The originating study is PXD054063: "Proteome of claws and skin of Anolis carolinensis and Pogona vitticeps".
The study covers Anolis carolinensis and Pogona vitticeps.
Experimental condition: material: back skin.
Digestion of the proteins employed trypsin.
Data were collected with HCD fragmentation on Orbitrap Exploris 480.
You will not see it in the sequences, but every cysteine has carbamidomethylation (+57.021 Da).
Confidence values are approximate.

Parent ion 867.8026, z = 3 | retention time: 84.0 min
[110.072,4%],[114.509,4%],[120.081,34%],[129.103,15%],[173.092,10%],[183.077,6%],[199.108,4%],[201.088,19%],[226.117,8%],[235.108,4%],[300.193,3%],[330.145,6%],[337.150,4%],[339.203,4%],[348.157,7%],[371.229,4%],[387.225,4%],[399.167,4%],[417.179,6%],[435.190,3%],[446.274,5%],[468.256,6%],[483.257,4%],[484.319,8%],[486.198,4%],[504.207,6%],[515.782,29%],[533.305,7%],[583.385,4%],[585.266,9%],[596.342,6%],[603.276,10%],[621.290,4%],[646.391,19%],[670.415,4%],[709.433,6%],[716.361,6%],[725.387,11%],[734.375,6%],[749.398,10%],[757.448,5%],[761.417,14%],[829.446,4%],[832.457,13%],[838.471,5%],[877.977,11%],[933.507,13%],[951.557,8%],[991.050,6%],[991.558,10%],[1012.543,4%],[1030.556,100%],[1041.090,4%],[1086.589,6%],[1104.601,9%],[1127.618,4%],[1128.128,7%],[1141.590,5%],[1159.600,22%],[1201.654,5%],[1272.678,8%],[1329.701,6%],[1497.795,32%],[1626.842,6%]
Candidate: EAFSSVIIKEPQIEPTADLSGITR (confident)
Theoretical neutral mass: 2600.3697 Da; Matched intensity: 81%; Bond coverage: 18 of 23; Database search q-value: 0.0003; From protein: Titin (TTN, A0ABM5EUM0); Protein positions: 30705-30728; Species: Pogona vitticeps; Measured neutral mass: 2600.386 Da; Order not shown by the fragments: E1-A2, S5-V6, G21-R24
Peak identities: 446.274 = y4; 533.305 = y5; 646.391 = y6; 761.417 = y7; 832.457 = y8; 933.507 = y9; 1030.556 = y10; 515.782 = y10^2+; 1159.600 = y11; 1272.678 = y12; 1497.795 = y14; 749.398 = y14^2+; 1626.842 = y15; 877.977 = y16^2+; 991.050 = y18^2+; 1127.618 = y21^2+; 201.088 = b2; 348.157 = b3; 435.190 = b4; 621.290 = b6; 734.375 = b7; 1104.601 = b10; 1201.654 = b11; 1329.701 = b12; 1012.543 = y10-18; 1141.590 = y11-18; 183.077 = b2-18; 330.145 = b3-18; 417.179 = b4-18; 504.207 = b5-18; 603.276 = b6-18; 716.361 = b7-18; 829.446 = b8-18; 1086.589 = b10-18; 173.092 = a2; 199.108 = internal PT; 235.108 = internal FS; 300.193 = internal SVI; 339.203 = internal PQI; 371.229 = internal IKE; 387.225 = internal SSVI; 483.257 = internal KEPQ; 120.081 = immonium F; 991.558 = y18^2+ 13C; 1128.128 = y21^2+ 13C